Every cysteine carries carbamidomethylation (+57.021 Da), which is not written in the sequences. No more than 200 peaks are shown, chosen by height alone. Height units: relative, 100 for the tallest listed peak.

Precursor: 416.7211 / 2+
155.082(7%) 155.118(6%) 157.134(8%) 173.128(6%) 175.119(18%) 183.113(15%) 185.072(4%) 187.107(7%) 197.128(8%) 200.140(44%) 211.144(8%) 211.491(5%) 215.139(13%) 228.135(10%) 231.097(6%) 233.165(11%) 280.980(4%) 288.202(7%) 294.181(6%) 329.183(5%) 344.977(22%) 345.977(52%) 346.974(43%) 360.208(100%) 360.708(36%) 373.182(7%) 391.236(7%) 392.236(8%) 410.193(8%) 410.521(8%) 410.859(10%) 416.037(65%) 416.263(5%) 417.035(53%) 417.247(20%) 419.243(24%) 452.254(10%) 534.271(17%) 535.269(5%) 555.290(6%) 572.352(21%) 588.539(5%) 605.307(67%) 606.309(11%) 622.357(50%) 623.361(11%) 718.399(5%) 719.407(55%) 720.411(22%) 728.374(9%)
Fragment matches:
175.119 y1+
288.202 y2+
419.243 y3+
534.271 y4+
605.307 y5+
228.135 b2+
200.140 a2+
535.269 y4+ 13C
606.309 y5+ 13C
Top hit: NLADMLR
Probability: 0.99
Runners-up: none in contention
Calculated monoisotopic mass: 831.4273 Da
Precursor error: +0.4 ppm
Share of listed intensity explained: 21%
Bonds covered: 5 of 6
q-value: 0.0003
From protein: Alanine--tRNA ligase (alaS, O67323)
Location: 782-788
Observed mass: 831.428 Da

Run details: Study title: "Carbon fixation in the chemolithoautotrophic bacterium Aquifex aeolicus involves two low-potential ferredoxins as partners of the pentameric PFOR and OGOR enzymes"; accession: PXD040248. Biological source: Aquifex aeolicus. Sample details: strain: VF5; material: cells; medium: SME mineral medium with H2/CO2 and thiosulfate; time: late exponential phase; extract: soluble fraction. The proteins had been digested by trypsin. Which instrument and fragmentation? Q Exactive and HCD.